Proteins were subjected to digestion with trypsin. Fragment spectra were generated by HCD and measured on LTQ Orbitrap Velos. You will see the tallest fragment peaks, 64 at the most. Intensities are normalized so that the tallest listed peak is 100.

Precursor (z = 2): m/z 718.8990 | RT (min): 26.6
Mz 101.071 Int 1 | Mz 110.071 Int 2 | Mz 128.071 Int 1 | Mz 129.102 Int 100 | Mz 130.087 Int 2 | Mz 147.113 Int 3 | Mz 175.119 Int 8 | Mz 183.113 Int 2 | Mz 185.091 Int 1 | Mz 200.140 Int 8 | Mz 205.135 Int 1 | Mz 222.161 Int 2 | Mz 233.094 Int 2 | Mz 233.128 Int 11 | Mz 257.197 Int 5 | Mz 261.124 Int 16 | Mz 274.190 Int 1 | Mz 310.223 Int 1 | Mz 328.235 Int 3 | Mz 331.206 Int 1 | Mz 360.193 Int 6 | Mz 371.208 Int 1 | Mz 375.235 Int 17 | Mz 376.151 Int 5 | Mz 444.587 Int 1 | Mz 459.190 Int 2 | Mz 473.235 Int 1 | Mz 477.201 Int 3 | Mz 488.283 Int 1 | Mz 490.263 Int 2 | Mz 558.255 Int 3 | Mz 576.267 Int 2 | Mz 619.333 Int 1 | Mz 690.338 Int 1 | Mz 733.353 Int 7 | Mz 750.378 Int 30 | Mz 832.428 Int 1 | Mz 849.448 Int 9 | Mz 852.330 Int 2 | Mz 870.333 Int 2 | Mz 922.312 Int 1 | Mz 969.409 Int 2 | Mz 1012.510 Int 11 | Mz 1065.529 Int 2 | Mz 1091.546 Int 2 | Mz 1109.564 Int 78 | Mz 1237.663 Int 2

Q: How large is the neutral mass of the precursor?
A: It comes to 1435.783 Da, via (m/z − 1.00728) × 2.

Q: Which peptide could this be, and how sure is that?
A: AKKPYVPYDTVR - near certain, 99%

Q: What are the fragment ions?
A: y(1) (175.119), y(2) (274.190), y(3) (375.235), y(4) (490.263), y(6) (750.378), y(7) (849.448), y(8) (1012.510), y(9) (1109.564), y(10) (1237.663), y(10)++ (619.333), b(2) (200.140), b(3) (328.235), y(4)-NH3 (473.235), y(6)-NH3 (733.353), y(7)-NH3 (832.428), y(9)-H2O (1091.546), b(2)-NH3 (183.113), b(3)-H2O (310.223), int(PY-CO) (233.128), int(KK) (257.197), int(PY) (261.124), int(PYV) (360.193), int(PYD) (376.151), int(PYDT) (477.201), int(PYDTV) (576.267)

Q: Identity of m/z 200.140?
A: The peak at m/z 200.140 is b(2): the first 2 residues (AK), charge 1+.

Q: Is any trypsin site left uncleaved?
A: Missed cleavage count: 1; located after K2.